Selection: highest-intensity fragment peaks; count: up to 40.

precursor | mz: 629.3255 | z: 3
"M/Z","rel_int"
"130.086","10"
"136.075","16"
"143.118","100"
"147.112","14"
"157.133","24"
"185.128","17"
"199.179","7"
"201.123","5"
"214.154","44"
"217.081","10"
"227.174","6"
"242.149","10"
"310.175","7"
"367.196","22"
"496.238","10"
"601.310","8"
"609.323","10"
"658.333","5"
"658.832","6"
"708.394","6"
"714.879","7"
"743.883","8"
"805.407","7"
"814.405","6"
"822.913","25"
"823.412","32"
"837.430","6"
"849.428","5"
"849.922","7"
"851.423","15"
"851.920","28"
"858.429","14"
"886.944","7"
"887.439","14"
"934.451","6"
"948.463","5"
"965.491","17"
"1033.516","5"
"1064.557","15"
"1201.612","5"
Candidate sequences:
1) [+57.0215]-LASELNHVQEVLEGYK (60%)
2) LASE[+57.0215]LNHVQEVLEGYK (15%)
3) something unlisted (25%)
Same sequence; the site is what is uncertain.
Identified fragments (first sequence):
* 130.086 = y1-NH3
* 136.075 = imm. Y
* 143.118 = a1
* 147.112 = y1
* 214.154 = a2
* 217.081 = int(SE)
* 242.149 = b2
* 310.175 = y2
* 367.196 = y3
* 496.238 = y4
* 601.310 = y10^2
* 609.323 = y5
* 658.333 = y11^2
* 658.832 = y11^2+i
* 708.394 = y6
* 714.879 = y12^2
* 814.405 = y14-NH3^2
* 822.913 = y14^2
* 823.412 = y14^2+i
* 837.430 = y7
* 849.428 = y15-H2O^2
* 849.922 = y15-NH3^2
* 858.429 = y15^2
* 948.463 = y8-NH3
* 965.491 = y8
* 1064.557 = y9
* 1201.612 = y10

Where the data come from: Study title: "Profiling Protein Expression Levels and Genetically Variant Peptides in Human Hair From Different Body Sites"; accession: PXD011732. Organism(s): Homo sapiens. The digest was prepared with trypsin. Which instrument and fragmentation? Q Exactive and HCD.